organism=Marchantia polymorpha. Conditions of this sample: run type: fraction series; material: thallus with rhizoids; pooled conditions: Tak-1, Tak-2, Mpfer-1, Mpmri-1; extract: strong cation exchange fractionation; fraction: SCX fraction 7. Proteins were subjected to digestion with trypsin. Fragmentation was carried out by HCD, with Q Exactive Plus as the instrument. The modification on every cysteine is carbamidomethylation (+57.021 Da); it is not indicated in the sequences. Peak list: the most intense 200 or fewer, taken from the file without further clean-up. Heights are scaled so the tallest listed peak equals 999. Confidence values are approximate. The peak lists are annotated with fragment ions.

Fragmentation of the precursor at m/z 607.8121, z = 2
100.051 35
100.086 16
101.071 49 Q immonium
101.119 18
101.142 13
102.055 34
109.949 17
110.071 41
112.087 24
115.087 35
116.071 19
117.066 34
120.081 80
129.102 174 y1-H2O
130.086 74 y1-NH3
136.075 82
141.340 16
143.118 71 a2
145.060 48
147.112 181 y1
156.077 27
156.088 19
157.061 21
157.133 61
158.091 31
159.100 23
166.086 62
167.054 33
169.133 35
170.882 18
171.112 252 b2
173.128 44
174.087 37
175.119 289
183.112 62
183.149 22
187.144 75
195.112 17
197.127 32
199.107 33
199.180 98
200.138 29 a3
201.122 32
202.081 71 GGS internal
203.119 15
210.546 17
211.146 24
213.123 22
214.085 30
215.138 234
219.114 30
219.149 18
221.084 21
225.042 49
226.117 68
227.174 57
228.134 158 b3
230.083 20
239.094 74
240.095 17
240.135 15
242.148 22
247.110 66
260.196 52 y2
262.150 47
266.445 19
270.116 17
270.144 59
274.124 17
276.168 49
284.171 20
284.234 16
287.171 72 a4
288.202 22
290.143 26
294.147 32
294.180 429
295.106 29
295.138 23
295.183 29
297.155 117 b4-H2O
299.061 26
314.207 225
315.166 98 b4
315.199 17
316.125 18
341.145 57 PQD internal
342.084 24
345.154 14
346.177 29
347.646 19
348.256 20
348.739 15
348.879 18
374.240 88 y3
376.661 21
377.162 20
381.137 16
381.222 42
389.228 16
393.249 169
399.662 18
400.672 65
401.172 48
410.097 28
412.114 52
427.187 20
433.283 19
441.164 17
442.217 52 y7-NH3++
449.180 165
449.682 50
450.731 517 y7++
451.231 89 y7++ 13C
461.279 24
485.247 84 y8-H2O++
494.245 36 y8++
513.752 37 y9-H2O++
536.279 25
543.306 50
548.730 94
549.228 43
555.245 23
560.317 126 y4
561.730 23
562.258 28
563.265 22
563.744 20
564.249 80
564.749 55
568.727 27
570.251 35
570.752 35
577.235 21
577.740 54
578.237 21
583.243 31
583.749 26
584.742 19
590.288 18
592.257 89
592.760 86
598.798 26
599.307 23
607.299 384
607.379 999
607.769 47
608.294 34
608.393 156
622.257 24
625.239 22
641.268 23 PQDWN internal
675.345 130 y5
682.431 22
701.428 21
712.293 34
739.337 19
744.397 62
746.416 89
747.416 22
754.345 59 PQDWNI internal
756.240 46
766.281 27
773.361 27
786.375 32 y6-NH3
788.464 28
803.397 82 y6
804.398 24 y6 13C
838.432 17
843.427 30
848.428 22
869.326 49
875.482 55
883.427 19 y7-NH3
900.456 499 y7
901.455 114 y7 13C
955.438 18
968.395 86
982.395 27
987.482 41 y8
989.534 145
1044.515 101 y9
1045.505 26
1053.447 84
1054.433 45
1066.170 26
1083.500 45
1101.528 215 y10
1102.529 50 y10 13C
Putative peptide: LGGSPQDWNIK 0.99
Modifications: none
Elemental formula: C54H83N15O17
Mass error: +0.4 ppm
Explained intensity: 32%
Neutral mass: 1213.610 Da
Residues whose order the peaks leave open: none